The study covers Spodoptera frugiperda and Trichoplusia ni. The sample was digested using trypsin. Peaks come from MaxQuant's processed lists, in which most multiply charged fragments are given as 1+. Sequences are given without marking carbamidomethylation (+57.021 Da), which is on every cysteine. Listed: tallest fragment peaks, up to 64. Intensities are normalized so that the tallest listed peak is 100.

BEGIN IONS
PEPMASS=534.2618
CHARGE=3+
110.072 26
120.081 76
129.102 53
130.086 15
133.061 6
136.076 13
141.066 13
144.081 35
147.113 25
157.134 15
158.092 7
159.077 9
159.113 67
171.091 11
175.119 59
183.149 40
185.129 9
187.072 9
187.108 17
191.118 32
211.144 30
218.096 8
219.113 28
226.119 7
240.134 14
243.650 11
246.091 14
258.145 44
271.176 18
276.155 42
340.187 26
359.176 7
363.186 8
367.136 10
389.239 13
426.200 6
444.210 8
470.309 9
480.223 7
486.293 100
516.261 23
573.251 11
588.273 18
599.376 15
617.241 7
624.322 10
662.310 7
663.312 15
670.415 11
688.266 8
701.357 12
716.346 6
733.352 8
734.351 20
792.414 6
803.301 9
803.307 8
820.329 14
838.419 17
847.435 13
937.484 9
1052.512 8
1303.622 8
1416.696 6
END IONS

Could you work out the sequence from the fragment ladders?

The precursor, m/z 534.2618 with charge state 3+, has neutral mass 1599.764 Da.

y series from the C-terminal end, starting value H2O + H+ (19.018):
y1 147.113: +128.095 = K
y2 276.155: +129.042 = E
y3 389.239: +113.084 = L/I
y4 486.293: +97.054 = P
y5 599.376: +113.083 = L/I
y6 670.415: +71.039 = A
Gap from the last y ion to MH+: 930.36 = unidentified residues

The b-ion series, read from the N-terminus, with a start of 1.007 (one proton):
b? 187.072: +186.065 = a gap that could be W, or A + D, or E + G
b? 444.210: +257.138 = a gap that could be E + K, or R + T
b? 573.251: +129.041 = E
b? 803.307: +230.056 = a mass that would fit D + D

Joining the ladders at b 803.307 and y 670.415: 128.06 = Q

Putting the steps together: (186.065 Da)(257.138 Da)E(230.056 Da)QALPLEK. This is not a full sequence. Mass does not tell L from I, so L stands for either.

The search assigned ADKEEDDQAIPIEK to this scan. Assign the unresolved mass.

186.065: AD, 186.064 by calculation
257.138: KE, 257.138 by calculation
230.056: DD, 230.054 by calculation
Its calculated mass is 1599.763 Da, and the precursor gives 1599.764.

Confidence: 99%
Peak identities:
| m/z | ion |
|---|---|
| 147.113 | y1 |
| 276.155 | y2 |
| 389.239 | y3 |
| 486.293 | y4 |
| 243.650 | y4 2+ |
| 599.376 | y5 |
| 670.415 | y6 |
| 187.072 | b2 |
| 444.210 | b4 |
| 573.251 | b5 |
| 803.307 | b7 |
| 663.312 | b12 2+ |
| 129.102 | y1-H2O |
| 130.086 | y1-NH3 |
| 258.145 | y2-H2O |
| 426.200 | b4-H2O |
| 159.077 | a2 |
| 340.187 | internal-PIE |